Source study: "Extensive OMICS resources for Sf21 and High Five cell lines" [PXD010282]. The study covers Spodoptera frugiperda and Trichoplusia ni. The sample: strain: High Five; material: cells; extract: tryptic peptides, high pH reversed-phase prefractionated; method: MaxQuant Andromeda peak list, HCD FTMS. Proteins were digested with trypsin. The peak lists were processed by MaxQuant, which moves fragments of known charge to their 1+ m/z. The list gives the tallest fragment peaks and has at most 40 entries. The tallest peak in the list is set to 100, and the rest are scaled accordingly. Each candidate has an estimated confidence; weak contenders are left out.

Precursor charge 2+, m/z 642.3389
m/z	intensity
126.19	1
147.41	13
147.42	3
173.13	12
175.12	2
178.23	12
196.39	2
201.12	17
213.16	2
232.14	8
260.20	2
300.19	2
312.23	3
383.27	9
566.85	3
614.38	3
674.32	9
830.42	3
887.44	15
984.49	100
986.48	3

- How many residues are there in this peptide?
  13 amino acid residues.

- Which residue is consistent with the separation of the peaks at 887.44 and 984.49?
  The step is 97.05; proline (P) has residue mass 97.05 and matches it.

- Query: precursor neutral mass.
  Applying (m/z − 1.00728) × 2 yields 1282.663 Da.

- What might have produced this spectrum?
  SLVPGGVAQQDGR - 99%

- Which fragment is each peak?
  y10 at 984.49, b2 at 201.12, y9 at 887.44, a2 at 173.13, y6 at 674.32, y2 at 232.14, y8 at 830.42, b3 at 300.19, y1 at 175.12, internal-LV at 213.16

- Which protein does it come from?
  Patj homolog (LOC118276359, A0A2H1WVM7, Spodoptera frugiperda), residues 702 to 714 (shared; other genes: 1).

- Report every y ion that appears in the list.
  y1, y2, y6, y8, y9 and y10.